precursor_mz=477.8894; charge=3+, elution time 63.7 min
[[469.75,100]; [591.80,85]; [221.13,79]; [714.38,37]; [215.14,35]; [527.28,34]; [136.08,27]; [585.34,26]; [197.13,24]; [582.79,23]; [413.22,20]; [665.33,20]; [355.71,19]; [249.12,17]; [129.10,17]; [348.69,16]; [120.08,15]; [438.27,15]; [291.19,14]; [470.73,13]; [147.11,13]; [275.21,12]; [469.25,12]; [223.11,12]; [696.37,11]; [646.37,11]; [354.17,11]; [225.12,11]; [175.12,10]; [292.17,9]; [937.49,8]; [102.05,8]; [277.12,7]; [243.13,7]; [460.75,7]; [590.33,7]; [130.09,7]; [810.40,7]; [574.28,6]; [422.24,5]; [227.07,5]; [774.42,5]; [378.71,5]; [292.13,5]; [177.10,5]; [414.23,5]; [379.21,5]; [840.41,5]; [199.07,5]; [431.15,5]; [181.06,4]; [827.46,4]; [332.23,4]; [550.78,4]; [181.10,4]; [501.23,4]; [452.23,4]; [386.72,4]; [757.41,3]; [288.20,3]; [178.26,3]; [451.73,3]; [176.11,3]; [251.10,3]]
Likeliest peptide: EDSYYQWQGKK (prob. 0.90)
Formula: C65H90N16O21; Theoretical neutral mass: 1430.6466 Da; Precursor error: -0.2 ppm; Order taken from the database: E1-S3, W7-Q8
Fragment annotation: 136.08 -> immonium Y, 129.10 -> y1-H2O+, 147.11 -> y1+, 275.21 -> y2+, 469.25 -> y7++, 646.37 -> y5+, 937.49 -> y7+, 102.05 -> a1+, 130.09 -> y1-NH3+, 227.07 -> b2-H2O+, 774.42 -> y6+, 379.21 -> y6-NH3++, 332.23 -> y3+, 550.78 -> y8++

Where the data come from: Conditions of this sample: organism: Saccharomyces cerevisiae. Digestion of the proteins employed trypsin. Fragmented using HCD.